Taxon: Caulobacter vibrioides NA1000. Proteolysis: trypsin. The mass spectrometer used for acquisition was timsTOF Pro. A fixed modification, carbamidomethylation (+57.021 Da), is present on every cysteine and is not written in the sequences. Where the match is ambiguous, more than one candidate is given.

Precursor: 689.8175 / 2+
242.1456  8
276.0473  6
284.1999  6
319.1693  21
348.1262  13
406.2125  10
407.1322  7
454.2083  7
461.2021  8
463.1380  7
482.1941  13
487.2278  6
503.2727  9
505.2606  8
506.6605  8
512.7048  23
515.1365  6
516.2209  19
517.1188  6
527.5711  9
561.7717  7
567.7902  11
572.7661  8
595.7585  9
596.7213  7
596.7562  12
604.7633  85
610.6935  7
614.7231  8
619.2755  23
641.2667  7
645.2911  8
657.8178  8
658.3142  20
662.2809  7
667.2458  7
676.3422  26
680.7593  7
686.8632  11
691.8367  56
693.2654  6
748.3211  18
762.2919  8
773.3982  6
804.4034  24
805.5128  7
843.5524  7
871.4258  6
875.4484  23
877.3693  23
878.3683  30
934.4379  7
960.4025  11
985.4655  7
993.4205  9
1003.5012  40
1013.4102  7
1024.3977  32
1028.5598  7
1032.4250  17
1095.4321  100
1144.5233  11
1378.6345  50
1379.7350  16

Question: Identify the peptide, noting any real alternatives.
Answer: AVLAM[Oxidation]EEDGQSGR (prob. 99%)

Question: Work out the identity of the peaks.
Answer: {"284.1999": "b3", "319.1693": "y3", "461.2021": "internal LAM[Oxidation]E", "487.2278": "y5-NH3", "512.7048": "y9²⁺", "572.7661": "y11-CH4SO²⁺", "595.7585": "y11-H2O²⁺", "604.7633": "y11²⁺", "619.2755": "y6", "645.2911": "y12-H2O²⁺", "657.8178": "precursor-CH4SO²⁺", "748.3211": "y7", "877.3693": "y8", "960.4025": "y9-CH4SO", "1024.3977": "y9", "1095.4321": "y10", "1144.5233": "y11-CH4SO"}

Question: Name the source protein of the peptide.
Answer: 3-deoxy-manno-octulosonate cytidylyltransferase (CCNA_03029, A0A0H3CB80), residues 146 to 158.

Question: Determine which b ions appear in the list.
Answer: b3.

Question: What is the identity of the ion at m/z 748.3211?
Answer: Ion y7 is the peak at m/z 748.3211: the last 7 residues (EDGQSGR), charge 1+.